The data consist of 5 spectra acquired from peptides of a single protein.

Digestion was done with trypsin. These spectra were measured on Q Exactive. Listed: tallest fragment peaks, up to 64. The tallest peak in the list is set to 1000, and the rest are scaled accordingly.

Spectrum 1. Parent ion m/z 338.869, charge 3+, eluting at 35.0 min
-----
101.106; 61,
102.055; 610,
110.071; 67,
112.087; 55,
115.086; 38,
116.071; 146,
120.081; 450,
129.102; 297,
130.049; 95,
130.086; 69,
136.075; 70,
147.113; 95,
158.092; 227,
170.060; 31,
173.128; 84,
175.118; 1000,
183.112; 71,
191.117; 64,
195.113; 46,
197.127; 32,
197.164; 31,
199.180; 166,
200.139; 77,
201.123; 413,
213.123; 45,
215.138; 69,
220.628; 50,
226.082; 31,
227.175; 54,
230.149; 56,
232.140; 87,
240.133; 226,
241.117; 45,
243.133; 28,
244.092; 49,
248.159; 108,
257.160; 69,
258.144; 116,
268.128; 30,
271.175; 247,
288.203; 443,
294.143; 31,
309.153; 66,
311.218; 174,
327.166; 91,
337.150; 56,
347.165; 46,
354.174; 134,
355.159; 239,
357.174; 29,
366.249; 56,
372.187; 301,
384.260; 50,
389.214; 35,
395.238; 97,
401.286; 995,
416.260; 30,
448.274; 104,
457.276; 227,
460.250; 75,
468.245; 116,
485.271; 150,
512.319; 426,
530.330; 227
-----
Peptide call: KENIELLR (prob. 99%)
Peak annotations: 175.12 = y1 | 401.29 = y3 | 102.06 = E immonium | 288.20 = y2 | 512.32 = y4-H2O | 372.19 = b3 | 271.18 = y2-NH3 | 355.16 = b3-NH3 | 158.09 = y1-NH3 | 530.33 = y4 | 457.28 = a4 | 240.13 = b2-H2O | 199.18 = internal LL-CO | 485.27 = b4 | 354.17 = b3-H2O | 468.25 = b4-NH3 | 258.14 = b2 | 215.14 = internal IE-CO | 101.11 = a1 | 230.15 = a2 | 112.09 = R-NH3 immonium | 227.18 = internal LL | 384.26 = y3-NH3 | 244.09 = internal EN | 241.12 = b2-NH3 | 226.08 = internal EN-H2O | 357.17 = internal ENI | 243.13 = internal IE

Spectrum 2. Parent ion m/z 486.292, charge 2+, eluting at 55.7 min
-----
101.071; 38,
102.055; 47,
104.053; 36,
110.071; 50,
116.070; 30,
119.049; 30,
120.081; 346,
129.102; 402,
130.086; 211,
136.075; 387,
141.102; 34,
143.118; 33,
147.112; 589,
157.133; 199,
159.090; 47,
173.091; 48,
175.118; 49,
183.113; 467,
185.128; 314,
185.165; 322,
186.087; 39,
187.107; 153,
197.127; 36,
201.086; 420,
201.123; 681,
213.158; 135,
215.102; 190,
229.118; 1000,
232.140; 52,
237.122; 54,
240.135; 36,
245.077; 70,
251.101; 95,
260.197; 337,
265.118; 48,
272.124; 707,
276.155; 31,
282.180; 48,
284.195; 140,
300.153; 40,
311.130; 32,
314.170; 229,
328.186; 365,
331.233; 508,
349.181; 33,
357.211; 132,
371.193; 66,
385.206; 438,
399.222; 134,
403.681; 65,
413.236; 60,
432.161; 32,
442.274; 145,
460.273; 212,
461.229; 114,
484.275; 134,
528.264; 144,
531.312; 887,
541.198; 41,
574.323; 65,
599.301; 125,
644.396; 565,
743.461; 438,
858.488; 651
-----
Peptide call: IDVIAEALK (prob. 99%)
Peak annotations: 229.12 = b2 | 531.31 = y5 | 272.12 = internal AEA | 201.12 = a2 | 858.49 = y8 | 147.11 = y1 | 644.40 = y6 | 331.23 = y3 | 385.21 = internal IAEA | 743.46 = y7 | 201.09 = internal AE | 129.10 = y1-H2O | 328.19 = b3 | 260.20 = y2 | 185.17 = internal VI-CO | 185.13 = internal IA | 314.17 = internal IAE | 460.27 = y4 | 130.09 = y1-NH3 | 157.13 = internal IA-CO | 215.10 = internal DV | 187.11 = internal DV-CO | 284.20 = internal VIA | 213.16 = internal VI | 399.22 = internal DVIA | 413.24 = internal VIAE | 173.09 = internal AE-CO | 102.06 = E immonium

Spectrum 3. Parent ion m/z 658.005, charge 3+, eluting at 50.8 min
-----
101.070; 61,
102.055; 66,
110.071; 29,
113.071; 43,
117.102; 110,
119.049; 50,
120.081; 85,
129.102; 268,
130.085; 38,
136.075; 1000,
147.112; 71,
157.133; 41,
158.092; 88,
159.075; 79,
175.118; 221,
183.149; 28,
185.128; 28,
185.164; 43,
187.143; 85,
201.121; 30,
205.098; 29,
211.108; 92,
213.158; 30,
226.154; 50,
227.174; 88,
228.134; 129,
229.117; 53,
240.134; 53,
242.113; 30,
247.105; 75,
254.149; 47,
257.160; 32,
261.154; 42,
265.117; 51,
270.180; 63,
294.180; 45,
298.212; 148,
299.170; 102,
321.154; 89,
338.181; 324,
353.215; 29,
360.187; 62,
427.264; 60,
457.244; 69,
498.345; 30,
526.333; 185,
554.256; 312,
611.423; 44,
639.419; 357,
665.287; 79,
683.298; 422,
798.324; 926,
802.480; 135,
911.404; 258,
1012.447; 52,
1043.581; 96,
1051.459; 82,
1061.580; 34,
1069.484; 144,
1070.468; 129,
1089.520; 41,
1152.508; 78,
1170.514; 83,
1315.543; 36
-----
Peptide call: KQGIVLYTGTLDESEYR (prob. 99%)
Peak annotations: 136.08 = Y immonium | 798.32 = y6 | 683.30 = y5 | 639.42 = b6 | 338.18 = y2 | 554.26 = y4 | 911.40 = y7 | 175.12 = y1 | 526.33 = b5 | 1069.48 = y9 | 802.48 = b7 | 299.17 = internal QGI | 1043.58 = b10-H2O | 321.15 = y2-NH3 | 158.09 = y1-NH3 | 120.08 = b2-H2O 2+ | 1170.51 = y10 | 1051.46 = y9-H2O | 159.08 = internal TG | 665.29 = y5-H2O | 1152.51 = y10-H2O | 247.11 = internal YT-H2O | 102.06 = E immonium | 270.18 = internal GIV | 101.07 = Q immonium | 427.26 = b4 | 229.12 = internal LD | 240.13 = b2-NH3 | 1012.45 = y8 | 265.12 = internal YT | 611.42 = a6 | 185.16 = internal IV-CO | 1061.58 = b10 | 257.16 = b2 | 213.16 = internal IV | 201.12 = internal LD-CO

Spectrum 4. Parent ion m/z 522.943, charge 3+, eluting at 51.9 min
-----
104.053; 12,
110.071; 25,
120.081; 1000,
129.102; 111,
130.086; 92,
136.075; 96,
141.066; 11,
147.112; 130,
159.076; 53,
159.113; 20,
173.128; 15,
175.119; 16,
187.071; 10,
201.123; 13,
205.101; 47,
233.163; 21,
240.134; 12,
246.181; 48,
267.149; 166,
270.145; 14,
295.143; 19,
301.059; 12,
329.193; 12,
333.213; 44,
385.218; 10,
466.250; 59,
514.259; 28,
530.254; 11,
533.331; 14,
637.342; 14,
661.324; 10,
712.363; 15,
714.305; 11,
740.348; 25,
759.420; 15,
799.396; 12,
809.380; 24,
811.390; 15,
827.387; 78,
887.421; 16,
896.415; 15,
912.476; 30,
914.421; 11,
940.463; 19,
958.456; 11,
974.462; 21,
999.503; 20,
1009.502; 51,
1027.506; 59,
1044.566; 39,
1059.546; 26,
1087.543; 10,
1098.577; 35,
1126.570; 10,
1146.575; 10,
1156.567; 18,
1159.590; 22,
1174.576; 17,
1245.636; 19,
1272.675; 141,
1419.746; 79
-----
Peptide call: FFLDREPESISVK (prob. 99%)
Peak annotations: 120.08 = F immonium | 267.15 = a2 | 1272.68 = y11 | 147.11 = y1 | 129.10 = y1-H2O | 130.09 = y1-NH3 | 1419.75 = y12 | 246.18 = y2 | 333.21 = y3 | 1044.57 = y9 | 514.26 = internal LDRE | 1159.59 = y10 | 295.14 = b2 | 759.42 = y7 | 173.13 = internal SI-CO | 533.33 = y5 | 201.12 = internal SI | 385.22 = internal LDR | 661.32 = b11 2+

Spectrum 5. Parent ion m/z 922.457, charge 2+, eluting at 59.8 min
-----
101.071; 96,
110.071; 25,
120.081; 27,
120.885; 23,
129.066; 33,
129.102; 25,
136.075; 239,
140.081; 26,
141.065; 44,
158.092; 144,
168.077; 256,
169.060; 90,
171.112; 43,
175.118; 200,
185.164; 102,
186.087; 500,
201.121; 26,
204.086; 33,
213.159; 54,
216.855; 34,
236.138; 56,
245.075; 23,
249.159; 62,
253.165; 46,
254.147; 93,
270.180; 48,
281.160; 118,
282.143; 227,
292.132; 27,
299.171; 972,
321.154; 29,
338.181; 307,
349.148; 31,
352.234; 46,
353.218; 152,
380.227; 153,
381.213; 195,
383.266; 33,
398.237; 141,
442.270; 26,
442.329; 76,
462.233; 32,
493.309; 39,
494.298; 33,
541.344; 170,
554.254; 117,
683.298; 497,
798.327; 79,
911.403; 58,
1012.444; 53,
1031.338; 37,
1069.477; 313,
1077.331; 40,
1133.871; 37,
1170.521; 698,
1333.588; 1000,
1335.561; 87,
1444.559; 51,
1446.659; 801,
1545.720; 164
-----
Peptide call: QGIVLYTGTLDESEYR (prob. 99%)
Peak annotations: 1333.59 = y11 | 299.17 = b3 | 1446.66 = y12 | 1170.52 = y10 | 186.09 = b2 | 683.30 = y5 | 1069.48 = y9 | 338.18 = y2 | 168.08 = b2-H2O | 136.08 = Y immonium | 282.14 = b3-NH3 | 175.12 = y1 | 381.21 = b4-NH3 | 1545.72 = y13 | 380.23 = b4-H2O | 158.09 = a2 | 398.24 = b4 | 281.16 = b3-H2O | 554.25 = y4 | 185.16 = internal IV-CO | 101.07 = a1 | 169.06 = b2-NH3 | 798.33 = y6 | 911.40 = y7 | 213.16 = internal IV | 1012.44 = y8 | 270.18 = internal GIV | 171.11 = internal GI | 493.31 = b5-H2O | 494.30 = b5-NH3 | 383.27 = internal GIVL | 321.15 = y2-NH3 | 245.08 = internal DE

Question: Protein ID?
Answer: OmpA-like domain-containing protein (HMPREF9195_02018, A0AA87NKH6, Treponema medium).

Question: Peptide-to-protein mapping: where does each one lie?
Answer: KQGIVLYTGTLDESEYR (209-225), QGIVLYTGTLDESEYR (210-225), KENIELLR (262-269), FFLDREPESISVK (305-317), IDVIAEALK (347-355).

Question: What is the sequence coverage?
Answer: The protein has 436 residues and they cover 47 of them (11%).